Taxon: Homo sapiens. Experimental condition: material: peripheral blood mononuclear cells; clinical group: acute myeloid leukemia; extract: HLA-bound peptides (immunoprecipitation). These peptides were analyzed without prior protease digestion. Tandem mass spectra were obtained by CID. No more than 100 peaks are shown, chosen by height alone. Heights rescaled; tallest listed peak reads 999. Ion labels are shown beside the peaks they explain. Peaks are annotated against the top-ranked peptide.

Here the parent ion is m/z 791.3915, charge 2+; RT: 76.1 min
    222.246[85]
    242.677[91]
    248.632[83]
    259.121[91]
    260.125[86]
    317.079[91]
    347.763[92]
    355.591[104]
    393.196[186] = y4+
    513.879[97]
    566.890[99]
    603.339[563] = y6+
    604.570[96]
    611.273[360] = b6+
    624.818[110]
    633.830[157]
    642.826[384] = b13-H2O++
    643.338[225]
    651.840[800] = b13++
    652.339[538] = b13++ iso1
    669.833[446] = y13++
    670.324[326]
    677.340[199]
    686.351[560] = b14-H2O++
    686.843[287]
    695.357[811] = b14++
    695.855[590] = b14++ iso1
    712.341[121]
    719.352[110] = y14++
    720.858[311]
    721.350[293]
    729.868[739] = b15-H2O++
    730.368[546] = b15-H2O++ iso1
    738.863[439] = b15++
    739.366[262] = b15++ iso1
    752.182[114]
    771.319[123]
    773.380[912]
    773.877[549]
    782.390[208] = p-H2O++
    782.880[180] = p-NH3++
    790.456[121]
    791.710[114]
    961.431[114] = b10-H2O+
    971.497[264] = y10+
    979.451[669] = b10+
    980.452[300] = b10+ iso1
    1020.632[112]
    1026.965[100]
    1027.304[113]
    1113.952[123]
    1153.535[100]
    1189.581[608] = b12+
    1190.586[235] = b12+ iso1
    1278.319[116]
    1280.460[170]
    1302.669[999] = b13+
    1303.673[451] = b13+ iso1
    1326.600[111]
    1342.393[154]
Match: GSVTEHPSPSPLLSSS
Assignment confidence: confident
Calculated mass: 1580.7682 Da; Matched intensity: 65%; Bonds covered: 8 of 15; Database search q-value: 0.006; Species: Homo sapiens; Neutral mass: 1580.768 Da; Residues whose order the peaks leave open: G1-S2, T4-H6, P7-S10, P11-L12